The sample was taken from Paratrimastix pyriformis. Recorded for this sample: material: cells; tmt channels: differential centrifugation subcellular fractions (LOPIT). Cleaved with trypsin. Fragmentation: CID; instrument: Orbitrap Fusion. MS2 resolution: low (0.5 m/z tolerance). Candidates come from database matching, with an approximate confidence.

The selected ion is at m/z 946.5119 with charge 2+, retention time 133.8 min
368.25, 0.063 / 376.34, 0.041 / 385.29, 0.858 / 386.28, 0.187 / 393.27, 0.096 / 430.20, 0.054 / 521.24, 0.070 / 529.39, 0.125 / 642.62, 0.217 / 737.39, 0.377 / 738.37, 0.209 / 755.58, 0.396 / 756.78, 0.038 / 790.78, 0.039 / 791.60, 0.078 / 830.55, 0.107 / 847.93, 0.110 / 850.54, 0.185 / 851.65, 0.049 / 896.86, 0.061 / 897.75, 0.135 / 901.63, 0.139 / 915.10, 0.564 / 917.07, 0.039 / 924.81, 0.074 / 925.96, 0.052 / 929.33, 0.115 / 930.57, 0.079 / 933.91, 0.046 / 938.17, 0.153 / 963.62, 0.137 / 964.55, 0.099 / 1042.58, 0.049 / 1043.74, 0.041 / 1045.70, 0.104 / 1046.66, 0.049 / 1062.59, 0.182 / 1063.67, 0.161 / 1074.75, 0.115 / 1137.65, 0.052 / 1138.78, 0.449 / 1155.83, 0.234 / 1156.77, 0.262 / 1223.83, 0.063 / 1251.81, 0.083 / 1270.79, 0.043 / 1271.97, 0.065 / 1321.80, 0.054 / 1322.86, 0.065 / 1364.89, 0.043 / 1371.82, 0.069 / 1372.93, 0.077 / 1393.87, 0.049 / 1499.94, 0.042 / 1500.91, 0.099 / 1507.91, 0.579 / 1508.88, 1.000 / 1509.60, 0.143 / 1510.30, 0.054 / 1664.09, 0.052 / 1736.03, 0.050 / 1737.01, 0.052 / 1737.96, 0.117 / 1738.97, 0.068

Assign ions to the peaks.
y3-NH3 368.25, y3 385.29, y3+i 386.28, b1 393.27, b2 521.24, b4 737.39, b4+i 738.37, y7 830.55, b5 850.54, b5+i 851.65, y8 929.33, b6 963.62, b6+i 964.55, y9 1042.58, b7-NH3 1045.70, b7-NH3+i 1046.66, b7 1062.59, y10-H2O 1137.65, y10 1155.83, y11 1270.79, b9 1321.80, a10 1364.89, y12 1371.82, y13 1499.94, b11 1507.91

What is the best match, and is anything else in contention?
[TMT6plex]-YQTDLLVC[Carbamidomethyl]VADPLR
P(correct): 0.99

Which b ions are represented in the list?
b1, b2, b4, b5, b6, b7, b9 and b11.

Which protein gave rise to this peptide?
Cobalamin synthesis protein P47K (PAPYR_6463, A0ABQ8UME8), residues 794 to 807.

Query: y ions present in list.
y3, y7, y8, y9, y10, y11, y12 and y13.

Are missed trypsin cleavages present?
Missed sites: 0.